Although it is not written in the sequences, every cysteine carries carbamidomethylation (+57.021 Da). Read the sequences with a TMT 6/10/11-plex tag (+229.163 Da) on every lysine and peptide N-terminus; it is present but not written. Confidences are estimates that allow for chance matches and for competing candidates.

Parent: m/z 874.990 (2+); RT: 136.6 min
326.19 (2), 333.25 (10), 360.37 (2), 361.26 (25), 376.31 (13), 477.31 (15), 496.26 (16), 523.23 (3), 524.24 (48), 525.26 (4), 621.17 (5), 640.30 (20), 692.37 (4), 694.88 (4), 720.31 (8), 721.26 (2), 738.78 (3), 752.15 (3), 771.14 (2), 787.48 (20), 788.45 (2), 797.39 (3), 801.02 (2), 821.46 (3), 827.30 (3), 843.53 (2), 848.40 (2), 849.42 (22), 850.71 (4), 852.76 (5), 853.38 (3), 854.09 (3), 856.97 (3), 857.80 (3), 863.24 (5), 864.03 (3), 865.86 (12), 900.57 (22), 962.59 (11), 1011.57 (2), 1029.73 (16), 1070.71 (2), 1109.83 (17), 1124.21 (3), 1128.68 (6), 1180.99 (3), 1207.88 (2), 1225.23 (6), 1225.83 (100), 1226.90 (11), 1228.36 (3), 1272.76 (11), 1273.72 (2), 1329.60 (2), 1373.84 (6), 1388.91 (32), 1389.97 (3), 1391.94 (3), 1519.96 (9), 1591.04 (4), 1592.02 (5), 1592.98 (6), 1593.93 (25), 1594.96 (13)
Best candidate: MYPVELFYTK (99%)
Modifications: only the fixed ones; Molecular formula: C79[13C]8H131N13[15N]2O20S; Calculated mass: 1747.9625 Da; Cleavages seen: 9 of 9; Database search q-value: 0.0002; Source protein: RNA helicase (PAPYR_7523, A0ABQ8UGY0); Neutral mass: 1747.965 Da; Residues whose order the peaks leave open: none
Fragment annotation: {"a1": 333.25, "b1": 361.26, "y1": 376.31, "y2": 477.31, "a2": 496.26, "b2": 524.24, "b2 13C": 525.26, "b3": 621.17, "y3": 640.30, "a4": 692.37, "y9²⁺": 694.88, "b4": 720.31, "b4 13C": 721.26, "y4": 787.48, "y4 13C": 788.45, "a5": 821.46, "b5": 849.42, "precursor-H2O²⁺": 865.86, "y5": 900.57, "b6": 962.59, "y6-H2O": 1011.57, "y6": 1029.73, "b7": 1109.83, "y7": 1128.68, "y8-H2O": 1207.88, "y8": 1225.83, "y8 13C": 1226.90, "b8": 1272.76, "b8 13C": 1273.72, "b9": 1373.84, "y9": 1388.91, "y9 13C": 1389.97}

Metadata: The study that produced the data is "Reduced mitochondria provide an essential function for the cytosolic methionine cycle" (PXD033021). The sample comes from Paratrimastix pyriformis. The sample: material: cells; tmt channels: differential centrifugation subcellular fractions (LOPIT). The peptides result from digestion with trypsin. The spectra come from Orbitrap Fusion, and fragmentation was by CID. Expect fragment mass errors of up to 0.5 m/z.